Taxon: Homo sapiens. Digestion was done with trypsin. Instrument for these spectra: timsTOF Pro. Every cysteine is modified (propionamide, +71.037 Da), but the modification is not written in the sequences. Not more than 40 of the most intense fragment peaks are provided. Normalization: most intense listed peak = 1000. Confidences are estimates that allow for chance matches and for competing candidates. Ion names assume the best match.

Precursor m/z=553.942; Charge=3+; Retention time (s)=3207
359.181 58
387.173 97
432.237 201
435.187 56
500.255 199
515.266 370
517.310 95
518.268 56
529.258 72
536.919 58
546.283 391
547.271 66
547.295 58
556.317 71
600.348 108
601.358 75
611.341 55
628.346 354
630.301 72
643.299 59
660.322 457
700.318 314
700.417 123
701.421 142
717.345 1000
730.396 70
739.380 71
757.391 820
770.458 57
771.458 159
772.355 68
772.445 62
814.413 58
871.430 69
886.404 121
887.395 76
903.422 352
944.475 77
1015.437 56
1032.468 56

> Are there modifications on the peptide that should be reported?
No, none.

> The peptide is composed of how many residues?
The peptide has 14 residues.

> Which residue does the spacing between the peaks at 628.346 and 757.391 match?
gap=129.045; residue=glutamate (E); residue mass=129.043

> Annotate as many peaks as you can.
432.237 [y3 +WAR]; 546.283 [y4 +N]; 660.322 [y5 +N]; 717.345 [y6 +G]; 359.181 [y6²⁺]; 903.422 [y7 +W]; 1032.468 [y8 +E]; 515.266 [b5]; 628.346 [b6 +I]; 757.391 [b7 +E]; 529.258 [y4-NH3]; 643.299 [y5-NH3]; 700.318 [y6-NH3]; 886.404 [y7-NH3]; 1015.437 [y8-NH3]; 739.380 [b7-H2O]; 387.173 [int PGTM]; 500.255 [int PGTMI]

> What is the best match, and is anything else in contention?
KPGTMIEWGNNWAR
Probability: 0.99
Runners-up: none